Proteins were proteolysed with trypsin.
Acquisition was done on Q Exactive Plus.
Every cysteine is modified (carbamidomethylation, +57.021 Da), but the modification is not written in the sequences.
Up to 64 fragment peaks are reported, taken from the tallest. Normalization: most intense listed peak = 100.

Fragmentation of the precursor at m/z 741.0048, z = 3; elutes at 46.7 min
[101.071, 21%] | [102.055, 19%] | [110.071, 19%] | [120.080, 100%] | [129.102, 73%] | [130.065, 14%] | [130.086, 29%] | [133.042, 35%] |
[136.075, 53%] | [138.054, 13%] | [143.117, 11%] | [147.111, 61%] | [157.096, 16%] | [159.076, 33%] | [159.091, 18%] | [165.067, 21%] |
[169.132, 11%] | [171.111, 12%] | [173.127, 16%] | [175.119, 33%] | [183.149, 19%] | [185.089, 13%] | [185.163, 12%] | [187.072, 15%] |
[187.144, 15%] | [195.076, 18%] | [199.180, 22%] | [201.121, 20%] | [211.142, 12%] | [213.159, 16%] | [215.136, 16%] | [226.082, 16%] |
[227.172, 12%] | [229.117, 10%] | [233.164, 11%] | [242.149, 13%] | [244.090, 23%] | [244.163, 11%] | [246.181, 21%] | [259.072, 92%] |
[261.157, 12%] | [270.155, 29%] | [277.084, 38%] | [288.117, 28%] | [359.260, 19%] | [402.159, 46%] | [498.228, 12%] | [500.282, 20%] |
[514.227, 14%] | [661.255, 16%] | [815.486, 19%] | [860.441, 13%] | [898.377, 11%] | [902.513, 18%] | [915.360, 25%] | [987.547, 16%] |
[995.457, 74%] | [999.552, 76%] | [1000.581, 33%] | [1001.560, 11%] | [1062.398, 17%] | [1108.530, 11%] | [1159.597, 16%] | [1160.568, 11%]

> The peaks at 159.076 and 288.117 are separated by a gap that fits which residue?
The residue matching the gap of 129.041 is glutamate (E), residue mass 129.043.

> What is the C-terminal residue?
Lysine, written K.

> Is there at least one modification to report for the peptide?
Yes, report oxidation on M10.

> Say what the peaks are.
- 120.08: Imm-F
- 999.55: y9
- 129.10: y1-H2O
- 147.11: y1
- 402.16: b4
- 133.04: Imm-C(cam)
- 159.08: b2
- 130.09: y1-NH3
- 288.12: b3
- 246.18: y2
- 500.28: y9²⁺
- 815.49: y7
- 102.06: Imm-E
- 359.26: y3
- 902.51: y8
- 159.09: Imm-W
- 1062.40: b10
- 1159.60: y10
- 514.23: internal PPDGF

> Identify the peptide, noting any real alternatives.
TGENPPDGFM[Oxidation]CPSGWNVLVK [firm]